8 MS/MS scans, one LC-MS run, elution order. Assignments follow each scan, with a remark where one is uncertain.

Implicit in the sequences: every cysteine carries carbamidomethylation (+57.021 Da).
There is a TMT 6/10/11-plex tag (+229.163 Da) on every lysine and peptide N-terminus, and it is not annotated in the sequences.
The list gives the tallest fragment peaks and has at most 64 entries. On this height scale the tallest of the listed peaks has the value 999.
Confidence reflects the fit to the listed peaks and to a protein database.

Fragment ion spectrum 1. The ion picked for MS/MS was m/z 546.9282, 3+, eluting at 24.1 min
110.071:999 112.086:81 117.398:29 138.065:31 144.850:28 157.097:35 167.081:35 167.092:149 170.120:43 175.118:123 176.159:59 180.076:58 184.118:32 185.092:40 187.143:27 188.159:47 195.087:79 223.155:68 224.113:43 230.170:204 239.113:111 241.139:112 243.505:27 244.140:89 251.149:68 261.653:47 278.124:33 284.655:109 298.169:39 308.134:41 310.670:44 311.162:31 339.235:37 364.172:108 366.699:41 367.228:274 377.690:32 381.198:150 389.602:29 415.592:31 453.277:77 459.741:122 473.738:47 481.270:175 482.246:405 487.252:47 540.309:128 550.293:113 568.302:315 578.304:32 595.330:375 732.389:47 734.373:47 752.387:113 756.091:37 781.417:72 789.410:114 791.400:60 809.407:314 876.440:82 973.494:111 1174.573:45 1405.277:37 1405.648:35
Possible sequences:
#1 HNSPSGHLTHS[Phospho]R, probability 0.98
Calculated mass: 1637.7627 Da | Precursor error: +0.1 ppm | Share of listed intensity explained: 84% | Organism: Homo sapiens | Neutral mass: 1637.763 Da
Assignments: 175.118 y(1)+ +R, 367.228 b(1)+ +H, 184.118 b(1)++, 481.270 b(2)+ +N, 241.139 b(2)++, 568.302 b(3)+ +S, 284.655 b(3)++, 752.387 b(5)+ +PS, 809.407 b(6)+ +G, 473.738 b(7)++ +H, 244.140 y(2)-H3PO4+, 381.198 y(3)-H3PO4+, 482.246 y(4)-H3PO4+, 595.330 y(5)-H3PO4+, 298.169 y(5)-H3PO4++, 732.389 y(6)-H3PO4+, 366.699 y(6)-H3PO4++, 789.410 y(7)-H3PO4+, 876.440 y(8)-H3PO4+, 973.494 y(9)-H3PO4+, 487.252 y(9)-H3PO4++, 1174.573 y(11)-H3PO4+, 550.293 b(3)-H2O+, 734.373 b(5)-H2O+, 791.400 b(6)-H2O+, 339.235 a(1)+, 453.277 a(2)+, 540.309 a(3)+, 781.417 a(6)+, 157.097 int(SP-CO), 167.081 int(SP-H2O), 167.092 int(GH-CO), 185.092 int(SP), 195.087 int(GH), 223.155 int(HL-CO), 239.113 int(TH), 251.149 int(HL), 110.071 imm(H), 112.086 imm(R-NH3), 230.170 whole tag

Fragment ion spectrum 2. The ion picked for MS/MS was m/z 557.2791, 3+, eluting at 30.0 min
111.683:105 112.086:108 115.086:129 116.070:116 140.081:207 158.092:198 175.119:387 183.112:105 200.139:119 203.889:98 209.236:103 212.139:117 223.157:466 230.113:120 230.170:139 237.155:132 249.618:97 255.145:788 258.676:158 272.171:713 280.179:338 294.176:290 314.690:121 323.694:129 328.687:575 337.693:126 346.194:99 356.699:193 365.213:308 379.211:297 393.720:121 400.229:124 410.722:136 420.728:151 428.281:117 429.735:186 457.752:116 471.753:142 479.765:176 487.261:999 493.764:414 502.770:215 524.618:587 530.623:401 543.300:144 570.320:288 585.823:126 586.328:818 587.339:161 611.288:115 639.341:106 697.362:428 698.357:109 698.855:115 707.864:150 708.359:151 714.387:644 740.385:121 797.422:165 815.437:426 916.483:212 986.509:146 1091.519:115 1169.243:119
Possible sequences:
#1 RSNS[Phospho]TTQVSQPR, probability 0.98
Calculated mass: 1668.8148 Da | Precursor error: +0.4 ppm | Share of listed intensity explained: 61% | Organism: Homo sapiens | Neutral mass: 1668.815 Da
Assignments: 175.119 y(1)+ +R, 272.171 y(2)+ +P, 400.229 y(3)+ +Q, 487.261 y(4)+ +S, 586.328 y(5)+ +V, 714.387 y(6)+ +Q, 815.437 y(7)+ +T, 916.483 y(8)+ +T, 237.155 b(2)++ +RS, 587.339 b(3)+ +N, 294.176 b(3)++, 158.092 y(1)-NH3+, 255.145 y(2)-NH3+, 697.362 y(6)-NH3+, 797.422 y(7)-H2O+, 570.320 b(3)-NH3+, 328.687 b(4)-H3PO4++, 379.211 b(5)-H3PO4++, 429.735 b(6)-H3PO4++, 493.764 b(7)-H3PO4++, 543.300 b(8)-H3PO4++, 524.618 p-H3PO4+++, 230.113 int(TQ), 112.086 imm(R-NH3), 230.170 whole tag

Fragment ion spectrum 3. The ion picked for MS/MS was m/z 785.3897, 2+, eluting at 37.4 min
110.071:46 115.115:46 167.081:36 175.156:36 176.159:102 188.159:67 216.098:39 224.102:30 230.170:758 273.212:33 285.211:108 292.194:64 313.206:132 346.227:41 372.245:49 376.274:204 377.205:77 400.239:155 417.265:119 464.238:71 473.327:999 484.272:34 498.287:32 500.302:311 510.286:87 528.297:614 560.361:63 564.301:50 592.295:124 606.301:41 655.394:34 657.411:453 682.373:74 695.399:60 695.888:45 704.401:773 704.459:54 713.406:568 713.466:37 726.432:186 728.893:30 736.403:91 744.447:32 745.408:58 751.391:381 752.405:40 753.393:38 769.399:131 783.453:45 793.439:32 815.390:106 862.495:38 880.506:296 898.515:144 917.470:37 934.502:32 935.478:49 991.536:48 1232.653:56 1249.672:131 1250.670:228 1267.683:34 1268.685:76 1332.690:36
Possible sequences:
#1 M[Oxidation]SQPGS[Phospho]PSPK, probability 0.99
Calculated mass: 1568.7675 Da | Precursor error: -1.7 ppm | Share of listed intensity explained: 49% | Organism: Homo sapiens | Neutral mass: 1568.765 Da
Assignments: 376.274 y(1)+ +K, 473.327 y(2)+ +P, 560.361 y(3)+ +S, 657.411 y(4)+ +P, 377.205 b(1)+ +M[Oxidation], 464.238 b(2)+ +S, 592.295 b(3)+ +Q, 726.432 y(5)-H3PO4+, 783.453 y(6)-H3PO4+, 880.506 y(7)-H3PO4+, 400.239 b(2)-CH4SO+, 528.297 b(3)-CH4SO+, 682.373 b(5)-CH4SO+, 815.390 b(6)-H3PO4+, 564.301 a(3)+, 736.403 p-H3PO4++, 753.393 p-CH4SO++, 230.170 whole tag

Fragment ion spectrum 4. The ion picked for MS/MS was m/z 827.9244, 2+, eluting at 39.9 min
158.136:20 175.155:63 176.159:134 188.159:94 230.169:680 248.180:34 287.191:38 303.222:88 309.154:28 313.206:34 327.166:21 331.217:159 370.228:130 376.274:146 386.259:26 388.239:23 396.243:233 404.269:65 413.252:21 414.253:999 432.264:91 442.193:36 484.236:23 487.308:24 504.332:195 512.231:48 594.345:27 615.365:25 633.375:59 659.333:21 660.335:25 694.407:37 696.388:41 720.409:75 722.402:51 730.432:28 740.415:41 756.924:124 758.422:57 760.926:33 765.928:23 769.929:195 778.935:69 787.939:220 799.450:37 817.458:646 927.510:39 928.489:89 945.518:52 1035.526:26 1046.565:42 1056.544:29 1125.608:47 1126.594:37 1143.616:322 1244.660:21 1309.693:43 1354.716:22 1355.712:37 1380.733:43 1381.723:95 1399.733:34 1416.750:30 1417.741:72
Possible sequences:
#1 TT[Phospho]PTQPSEQK, probability 0.95
Calculated mass: 1653.8381 Da | Precursor error: -2.3 ppm | Share of listed intensity explained: 63% | Organism: Homo sapiens | Neutral mass: 1653.834 Da
Assignments: 376.274 y(1)+ +K, 504.332 y(2)+ +Q, 633.375 y(3)+ +E, 720.409 y(4)+ +S, 817.458 y(5)+ +P, 945.518 y(6)+ +Q, 1046.565 y(7)+ +T, 1143.616 y(8)+ +P, 331.217 b(1)+ +T, 512.231 b(2)+ +T[Phospho], 487.308 y(2)-NH3+, 615.365 y(3)-H2O+, 799.450 y(5)-H2O+, 927.510 y(6)-H2O+, 928.489 y(6)-NH3+, 1125.608 y(8)-H2O+, 1126.594 y(8)-NH3+, 414.253 b(2)-H3PO4+, 740.415 b(5)-H3PO4+, 303.222 a(1)+, 484.236 a(2)+, 778.935 p-H3PO4++, 309.154 int(PTQ-H2O), 327.166 int(PTQ), 442.193 int(QPSE), 230.169 whole tag

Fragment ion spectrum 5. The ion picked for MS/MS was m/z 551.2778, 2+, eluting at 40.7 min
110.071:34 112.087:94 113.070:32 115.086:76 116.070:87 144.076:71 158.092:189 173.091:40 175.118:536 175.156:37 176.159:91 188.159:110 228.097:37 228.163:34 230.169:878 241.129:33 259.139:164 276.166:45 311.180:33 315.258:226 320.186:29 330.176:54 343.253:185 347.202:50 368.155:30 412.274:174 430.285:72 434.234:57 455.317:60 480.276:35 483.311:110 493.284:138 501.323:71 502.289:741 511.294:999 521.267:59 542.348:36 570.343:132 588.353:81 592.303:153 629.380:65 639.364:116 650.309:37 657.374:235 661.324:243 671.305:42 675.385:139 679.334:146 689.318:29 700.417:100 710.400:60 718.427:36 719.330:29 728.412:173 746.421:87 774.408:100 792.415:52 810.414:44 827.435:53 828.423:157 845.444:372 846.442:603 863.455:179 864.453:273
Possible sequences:
#1 IS[Phospho]ASSATR, probability 0.98
Calculated mass: 1100.5430 Da | Precursor error: -1.8 ppm | Share of listed intensity explained: 48% | Organism: Homo sapiens | Neutral mass: 1100.541 Da
Assignments: 175.118 y(1)+ +R, 276.166 y(2)+ +T, 347.202 y(3)+ +A, 434.234 y(4)+ +S, 521.267 y(5)+ +S, 592.303 y(6)+ +A, 343.253 b(1)+ +I, 158.092 y(1)-NH3+, 259.139 y(2)-NH3+, 330.176 y(3)-NH3+, 661.324 y(7)-H3PO4+, 412.274 b(2)-H3PO4+, 483.311 b(3)-H3PO4+, 570.343 b(4)-H3PO4+, 650.309 b(4)-H2O+, 657.374 b(5)-H3PO4+, 728.412 b(6)-H3PO4+, 315.258 a(1)+, 502.289 p-H3PO4++, 112.087 imm(R-NH3), 230.169 whole tag

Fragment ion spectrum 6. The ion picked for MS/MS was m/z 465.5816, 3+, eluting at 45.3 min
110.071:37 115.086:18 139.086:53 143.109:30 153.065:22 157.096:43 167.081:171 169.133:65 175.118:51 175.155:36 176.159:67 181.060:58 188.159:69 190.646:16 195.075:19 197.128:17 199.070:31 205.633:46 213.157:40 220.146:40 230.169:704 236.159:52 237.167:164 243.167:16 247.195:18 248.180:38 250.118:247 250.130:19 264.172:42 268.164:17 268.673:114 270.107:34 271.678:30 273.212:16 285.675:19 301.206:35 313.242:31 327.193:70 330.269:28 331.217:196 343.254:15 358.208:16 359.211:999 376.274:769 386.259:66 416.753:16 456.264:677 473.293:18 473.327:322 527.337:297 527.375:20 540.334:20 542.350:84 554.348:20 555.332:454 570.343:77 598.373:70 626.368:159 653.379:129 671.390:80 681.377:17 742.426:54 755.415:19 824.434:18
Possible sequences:
#1 EPVAES[Phospho]PK, probability 0.99
Calculated mass: 1393.7260 Da | Precursor error: -2.2 ppm | Share of listed intensity explained: 72% | Organism: Homo sapiens | Neutral mass: 1393.723 Da
Assignments: 376.274 y(1)+ +K, 473.327 y(2)+ +P, 237.167 y(2)++, 359.211 b(1)+ +E, 456.264 b(2)+ +P, 555.332 b(3)+ +V, 626.368 b(4)+ +A, 755.415 b(5)+ +E, 542.350 y(3)-H3PO4+, 271.678 y(3)-H3PO4++, 671.390 y(4)-H3PO4+, 742.426 y(5)-H3PO4+, 824.434 b(6)-H3PO4+, 331.217 a(1)+, 527.337 a(3)+, 598.373 a(4)+, 169.133 int(PV-CO), 197.128 int(PV), 268.164 int(PVA), 230.169 whole tag

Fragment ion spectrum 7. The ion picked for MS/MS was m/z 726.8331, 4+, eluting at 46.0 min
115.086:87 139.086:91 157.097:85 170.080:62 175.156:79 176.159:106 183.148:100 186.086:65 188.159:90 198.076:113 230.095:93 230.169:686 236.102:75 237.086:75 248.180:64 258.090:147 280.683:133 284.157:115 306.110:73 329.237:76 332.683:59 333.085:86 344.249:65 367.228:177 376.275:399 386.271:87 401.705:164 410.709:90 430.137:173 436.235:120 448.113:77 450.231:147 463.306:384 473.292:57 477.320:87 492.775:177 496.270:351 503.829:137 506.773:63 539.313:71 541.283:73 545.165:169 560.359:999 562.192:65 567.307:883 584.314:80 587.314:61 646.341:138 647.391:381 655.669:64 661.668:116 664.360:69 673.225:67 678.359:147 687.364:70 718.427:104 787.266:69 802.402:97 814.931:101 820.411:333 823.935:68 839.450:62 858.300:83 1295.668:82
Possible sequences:
#1 HEAPSS[Phospho]PISGQPCGDDQNASPSK, probability 0.70
#2 HEAPS[Phospho]SPISGQPCGDDQNASPSK, probability 0.20
Organism: Homo sapiens | Neutral mass: 2903.303 Da
Assignments under the best match: 376.275 y(1)+ +K, 463.306 y(2)+ +S, 560.359 y(3)+ +P, 280.683 y(3)++, 647.391 y(4)+ +S, 718.427 y(5)+ +A, 367.228 b(1)+ +H, 496.270 b(2)+ +E, 567.307 b(3)+ +A, 284.157 b(3)++, 664.360 b(4)+ +P, 332.683 b(4)++, 820.411 b(6)-H3PO4+, 410.709 b(6)-H3PO4++, 539.313 a(3)+, 186.086 int(GQ), 230.095 int(PC-CO), 258.090 int(PC), 333.085 int(CGD), 430.137 int(PCGD), 448.113 int(CGDD), 545.165 int(PCGDD), 673.225 int(PCGDDQ), 230.169 whole tag

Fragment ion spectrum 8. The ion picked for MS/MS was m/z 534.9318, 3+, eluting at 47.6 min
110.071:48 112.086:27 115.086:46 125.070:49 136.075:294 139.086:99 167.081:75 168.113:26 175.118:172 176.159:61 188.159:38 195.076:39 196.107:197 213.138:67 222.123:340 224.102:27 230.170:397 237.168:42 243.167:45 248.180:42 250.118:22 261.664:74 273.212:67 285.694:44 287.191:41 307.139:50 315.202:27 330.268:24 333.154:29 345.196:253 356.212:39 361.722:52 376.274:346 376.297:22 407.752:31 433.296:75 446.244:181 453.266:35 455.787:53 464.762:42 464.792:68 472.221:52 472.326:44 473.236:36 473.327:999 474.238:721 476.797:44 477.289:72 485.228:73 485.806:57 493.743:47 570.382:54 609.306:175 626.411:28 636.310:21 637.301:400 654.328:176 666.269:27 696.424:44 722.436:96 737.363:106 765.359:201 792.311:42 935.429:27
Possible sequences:
#1 DEYQTS[Phospho]PPK, probability 0.80
#2 DEYQT[Phospho]SPPK, probability 0.15
Organism: Homo sapiens | Neutral mass: 1601.774 Da
Assignments under the best match: 376.274 y(1)+ +K, 473.327 y(2)+ +P, 237.168 y(2)++, 570.382 y(3)+ +P, 285.694 y(3)++, 345.196 b(1)+ +D, 474.238 b(2)+ +E, 637.301 b(3)+ +Y, 765.359 b(4)+ +Q, 935.429 b(6)-H3PO4+, 446.244 a(2)+, 609.306 a(3)+, 737.363 a(4)+, 136.075 imm(Y), 230.170 whole tag

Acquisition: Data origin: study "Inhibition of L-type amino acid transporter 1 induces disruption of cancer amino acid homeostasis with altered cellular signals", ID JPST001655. Taxonomy: Homo sapiens. Phosphoproteomics of three human biliary tract cancer cell lines treated briefly with the LAT1 inhibitor JPH203 versus untreated controls. Cells were treated for 15 or 30 minutes to find immediate phosphorylation signaling changes. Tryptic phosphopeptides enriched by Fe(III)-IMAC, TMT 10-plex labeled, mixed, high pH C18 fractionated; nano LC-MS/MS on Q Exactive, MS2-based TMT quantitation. The sample: material: biliary tract cancer cells; strain: KKU-055; time: 30 min; extract: Fe(III)-IMAC phosphopeptide enrichment. Protease for the digest: trypsin. Acquisition instrument: Q Exactive.